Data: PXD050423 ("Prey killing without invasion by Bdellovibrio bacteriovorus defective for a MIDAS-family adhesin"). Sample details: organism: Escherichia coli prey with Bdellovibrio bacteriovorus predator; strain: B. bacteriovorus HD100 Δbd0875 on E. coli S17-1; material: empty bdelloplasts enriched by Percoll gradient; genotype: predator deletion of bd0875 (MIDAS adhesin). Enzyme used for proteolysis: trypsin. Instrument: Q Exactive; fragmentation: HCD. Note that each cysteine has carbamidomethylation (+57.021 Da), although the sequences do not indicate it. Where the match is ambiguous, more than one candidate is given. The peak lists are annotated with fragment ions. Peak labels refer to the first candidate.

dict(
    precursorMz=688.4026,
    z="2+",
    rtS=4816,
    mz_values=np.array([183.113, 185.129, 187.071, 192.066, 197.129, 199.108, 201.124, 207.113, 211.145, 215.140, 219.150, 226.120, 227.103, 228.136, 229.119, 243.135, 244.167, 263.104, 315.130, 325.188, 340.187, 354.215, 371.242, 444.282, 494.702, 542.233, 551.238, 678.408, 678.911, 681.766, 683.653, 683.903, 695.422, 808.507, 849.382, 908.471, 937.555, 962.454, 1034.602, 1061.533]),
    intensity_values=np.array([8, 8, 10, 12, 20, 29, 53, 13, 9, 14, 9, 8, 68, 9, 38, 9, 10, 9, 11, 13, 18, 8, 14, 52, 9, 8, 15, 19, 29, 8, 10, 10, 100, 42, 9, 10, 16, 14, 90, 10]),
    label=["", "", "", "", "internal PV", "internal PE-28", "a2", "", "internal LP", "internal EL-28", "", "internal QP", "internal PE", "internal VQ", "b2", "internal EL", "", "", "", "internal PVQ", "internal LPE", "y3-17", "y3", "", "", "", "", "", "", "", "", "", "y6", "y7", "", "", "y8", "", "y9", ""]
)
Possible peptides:
1. DLLPELPVQPVR (prob. 99%)
PTMs: none | Chemical formula: C63H106N16O18 | Calculated mass: 1374.7871 Da | Mass error: +2.6 ppm | Backbone bonds with an ion: 6 of 11 | Observed mass: 1374.791 Da